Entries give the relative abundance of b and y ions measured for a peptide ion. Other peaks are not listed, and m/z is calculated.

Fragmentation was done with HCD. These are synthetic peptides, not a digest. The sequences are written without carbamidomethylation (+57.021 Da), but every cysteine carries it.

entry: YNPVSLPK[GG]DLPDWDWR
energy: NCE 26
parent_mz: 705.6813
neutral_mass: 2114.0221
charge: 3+
msms:
  175.12: 0.01  # y1+
  278.11: 0.36  # b2+
  361.20: 0.14  # y2+
  375.17: 0.02  # b3+
  437.70: 0.18  # y6++
  474.23: 0.03  # b4+
  476.23: 0.01  # y3+
  494.24: 0.03  # y7++
  561.27: 0.01  # b5+
  662.30: 0.06  # y4+
  674.35: 0.02  # b6+
  721.35: 0.57  # y10++
  777.33: 0.03  # y5+
  777.89: 0.10  # y11++
  821.40: 0.20  # y12++
  870.94: 0.05  # y13++
  874.38: 0.38  # y6+
  919.47: 1.00  # y14++
  976.49: 0.02  # y15++
  987.47: 0.05  # y7+
  1102.50: 0.04  # y8+
  1441.69: 0.07  # y10+

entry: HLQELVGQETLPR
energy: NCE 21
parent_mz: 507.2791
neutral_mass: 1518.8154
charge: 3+
msms:
  175.12: 0.04  # y1+
  272.17: 0.28  # y2+
  311.17: 0.26  # b5++
  360.71: 0.26  # b6++
  372.21: 0.13  # y6++
  379.21: 0.04  # b3+
  385.26: 0.15  # y3+
  389.22: 0.09  # b7++
  400.72: 0.19  # y7++
  450.25: 0.09  # y8++
  453.25: 0.06  # b8++
  486.30: 0.57  # y4+
  506.79: 1.00  # y9++
  508.25: 0.34  # b4+
  517.77: 0.13  # b9++
  568.29: 0.09  # b10++
  615.35: 0.57  # y5+
  621.34: 0.87  # b5+
  720.40: 0.83  # b6+
  743.40: 0.11  # y6+
  777.43: 0.17  # b7+
  800.43: 0.51  # y7+
  899.49: 0.06  # y8+
  905.48: 0.11  # b8+
  1034.53: 0.04  # b9+

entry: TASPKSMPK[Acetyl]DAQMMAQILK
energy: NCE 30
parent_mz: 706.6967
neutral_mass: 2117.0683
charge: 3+
msms:
  147.11: 0.40  # y1+
  173.09: 0.76  # b2+
  260.12: 0.23  # b3+
  260.20: 0.29  # y2+
  357.18: 0.03  # b4+
  373.28: 0.21  # y3+
  485.27: 0.04  # b5+
  501.34: 0.11  # y4+
  543.27: 0.24  # b10++
  572.30: 0.03  # b6+
  572.38: 0.32  # y5+
  578.79: 0.19  # b11++
  642.82: 0.15  # b12++
  703.34: 0.32  # b7+
  703.42: 0.47  # y6+
  708.37: 0.44  # y12++
  817.41: 0.43  # y14++
  834.46: 1.00  # y7+
  881.46: 0.12  # y15++
  929.98: 0.23  # y16++
  962.52: 0.50  # y8+
  970.50: 0.14  # b9+
  973.50: 0.37  # y17++
  1033.55: 0.27  # y9+
  1085.53: 0.12  # b10+
  1148.58: 0.34  # y10+
  1156.57: 0.15  # b11+
  1284.63: 0.05  # b12+
  1415.74: 0.12  # y12+

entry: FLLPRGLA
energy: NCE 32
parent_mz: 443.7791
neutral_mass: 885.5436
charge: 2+
msms:
  257.16: 0.02  # y5++
  261.16: 0.33  # b2+
  313.70: 0.02  # y6++
  416.26: 0.04  # y4+
  513.31: 0.95  # y5+
  626.40: 1.00  # y6+
  627.40: 0.28  # b5+
  739.48: 0.23  # y7+